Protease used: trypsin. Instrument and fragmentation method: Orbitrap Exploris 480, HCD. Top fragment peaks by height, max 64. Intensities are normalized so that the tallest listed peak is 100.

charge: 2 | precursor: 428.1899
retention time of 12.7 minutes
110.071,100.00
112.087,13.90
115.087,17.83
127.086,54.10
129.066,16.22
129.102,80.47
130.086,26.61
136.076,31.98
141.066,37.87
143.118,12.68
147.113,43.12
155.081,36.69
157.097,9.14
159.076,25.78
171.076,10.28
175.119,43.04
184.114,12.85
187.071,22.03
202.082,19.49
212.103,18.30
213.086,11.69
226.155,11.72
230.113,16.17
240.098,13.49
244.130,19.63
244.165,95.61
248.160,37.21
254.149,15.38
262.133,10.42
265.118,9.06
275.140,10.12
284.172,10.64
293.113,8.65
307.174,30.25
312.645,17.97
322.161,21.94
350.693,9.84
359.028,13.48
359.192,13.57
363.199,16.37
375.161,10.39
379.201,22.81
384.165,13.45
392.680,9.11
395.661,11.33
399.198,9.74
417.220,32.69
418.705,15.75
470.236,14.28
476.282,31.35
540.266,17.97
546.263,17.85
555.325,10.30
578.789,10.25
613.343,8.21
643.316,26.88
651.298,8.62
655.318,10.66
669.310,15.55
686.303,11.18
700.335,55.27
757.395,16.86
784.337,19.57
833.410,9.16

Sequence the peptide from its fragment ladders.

The precursor m/z of 428.1899 at charge 2+ translates to a neutral mass of 854.365 Da.

With water plus a proton (19.018) as the starting point, the y ladder from the C-terminus reads:
y1 147.113: +128.095 = K
y2 248.160: +101.047 = T
y4 540.266: +292.106 = possibly E + Y
y5 669.310: +129.044 = E
y6 784.337: +115.027 = D
MH+ minus the last y ion: 71.04 = A

Combined: ADE[292.106 Da]TK. These steps give only the mass of each gap.

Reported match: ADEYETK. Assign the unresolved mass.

292.106 Da is YE, whose residues add up to 292.106.
Its calculated mass is 854.366 Da, and the precursor gives 854.365.

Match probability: 0.99
Fragment matches: 129.102 = y1-18 | 147.113 = y1 | 248.160 = y2 | 136.076 = imm Y | 130.086 = y1-17 | 159.076 = a2 | 187.071 = b2 | 784.337 = y6 | 540.266 = y4 | 669.310 = y5 | 359.192 = y3-18 | 651.298 = y5-18